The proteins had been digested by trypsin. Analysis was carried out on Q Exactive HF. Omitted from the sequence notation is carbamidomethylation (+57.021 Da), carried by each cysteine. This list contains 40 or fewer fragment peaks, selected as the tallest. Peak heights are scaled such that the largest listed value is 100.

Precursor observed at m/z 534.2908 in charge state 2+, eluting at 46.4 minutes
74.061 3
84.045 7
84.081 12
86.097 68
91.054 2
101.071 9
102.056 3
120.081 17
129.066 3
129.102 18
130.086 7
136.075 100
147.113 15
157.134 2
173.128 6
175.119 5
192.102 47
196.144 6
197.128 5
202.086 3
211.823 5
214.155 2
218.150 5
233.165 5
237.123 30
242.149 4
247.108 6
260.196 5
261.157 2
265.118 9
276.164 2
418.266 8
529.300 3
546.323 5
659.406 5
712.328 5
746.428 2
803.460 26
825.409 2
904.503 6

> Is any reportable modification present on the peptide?
No reportable modification.

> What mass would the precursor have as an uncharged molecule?
1066.567 Da, calculated as (m/z − 1.00728) × 2.

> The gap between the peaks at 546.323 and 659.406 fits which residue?
The peaks are 113.083 apart, matching leucine or isoleucine (L/I) with residue mass 113.084.

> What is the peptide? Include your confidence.
YTGSLQGTIK 99%

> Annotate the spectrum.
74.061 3 imm. T
84.045 7 imm. Q-NH3
84.081 12 imm. K-NH3
86.097 68 imm. L/I
91.054 2 unassigned
101.071 9 imm. Q
102.056 3 unassigned
120.081 17 unassigned
129.066 3 unassigned
129.102 18 y1-H2O
130.086 7 y1-NH3
136.075 100 imm. Y
147.113 15 y1
157.134 2 unassigned
173.128 6 unassigned
175.119 5 unassigned
192.102 47 unassigned
196.144 6 unassigned
197.128 5 unassigned
202.086 3 unassigned
211.823 5 unassigned
214.155 2 int. LQ-CO
218.150 5 unassigned
233.165 5 unassigned
237.123 30 a2
242.149 4 int. LQ
247.108 6 b2-H2O
260.196 5 y2
261.157 2 unassigned
265.118 9 b2
276.164 2 unassigned
418.266 8 y4
529.300 3 y5-NH3
546.323 5 y5
659.406 5 y6
712.328 5 unassigned
746.428 2 unassigned
803.460 26 y8
825.409 2 unassigned
904.503 6 y9

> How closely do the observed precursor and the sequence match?
Theoretical m/z = 534.2902, thus error = +1.1 ppm.

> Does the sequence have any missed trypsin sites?
No site was missed.

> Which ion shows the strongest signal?
mz=136.075; ion=imm. Y; description=the immonium ion of tyrosine